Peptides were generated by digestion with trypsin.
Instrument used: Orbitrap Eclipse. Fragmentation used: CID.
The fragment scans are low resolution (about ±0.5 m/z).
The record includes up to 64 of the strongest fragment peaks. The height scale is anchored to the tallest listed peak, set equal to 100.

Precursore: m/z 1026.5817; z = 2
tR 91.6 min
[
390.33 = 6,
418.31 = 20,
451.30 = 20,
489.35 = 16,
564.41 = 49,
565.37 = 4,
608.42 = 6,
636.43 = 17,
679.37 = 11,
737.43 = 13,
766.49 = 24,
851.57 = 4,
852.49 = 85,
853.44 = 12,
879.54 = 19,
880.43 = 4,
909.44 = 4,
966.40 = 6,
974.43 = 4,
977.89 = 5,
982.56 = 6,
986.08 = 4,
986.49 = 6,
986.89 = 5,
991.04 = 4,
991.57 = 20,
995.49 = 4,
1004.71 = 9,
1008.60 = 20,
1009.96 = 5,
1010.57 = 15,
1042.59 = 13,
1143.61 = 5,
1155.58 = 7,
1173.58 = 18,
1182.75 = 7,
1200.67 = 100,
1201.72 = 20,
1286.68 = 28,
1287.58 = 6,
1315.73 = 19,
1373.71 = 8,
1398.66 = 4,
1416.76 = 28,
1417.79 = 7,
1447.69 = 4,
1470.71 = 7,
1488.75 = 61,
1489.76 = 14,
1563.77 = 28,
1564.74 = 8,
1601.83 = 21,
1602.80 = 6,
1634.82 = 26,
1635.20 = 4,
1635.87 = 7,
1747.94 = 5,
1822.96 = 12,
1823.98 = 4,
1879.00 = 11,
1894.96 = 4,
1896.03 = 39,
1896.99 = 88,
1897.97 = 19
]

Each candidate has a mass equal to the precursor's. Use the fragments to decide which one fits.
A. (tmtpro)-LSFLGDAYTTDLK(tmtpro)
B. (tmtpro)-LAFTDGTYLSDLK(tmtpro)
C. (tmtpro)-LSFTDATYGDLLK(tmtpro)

Answer: B
Matched b and y ions per candidate: 10 for A, 24 for B and 6 for C.

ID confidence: confident, 99%
Identified fragments:
ion	m/z
y8	1200.67
b5	852.49
b11	1488.75
y2	564.41
y11	1563.77
y10	1416.76
b9	1286.68
y12	1634.82
y4	766.49
b12	1601.83
y1	451.30
y8 M+1	1201.72
b1	418.31
y9	1315.73
y5	879.54
b8	1173.58
b3	636.43
b2	489.35
b7	1010.57
b11 M+1	1489.76
b4	737.43
y6	1042.59
b5 M+1	853.44
y3	679.37
b10	1373.71
y11 M+1	1564.74
y10 M+1	1417.79
b11-H2O	1470.71
y8-H2O	1182.75
b8-H2O	1155.58
a7	982.56
a3	608.42
a1	390.33
b9 M+1	1287.58
b12 M+1	1602.80
y7	1143.61
y2 M+1	565.37
y5 M+1	880.43
b6	909.44
y10-H2O	1398.66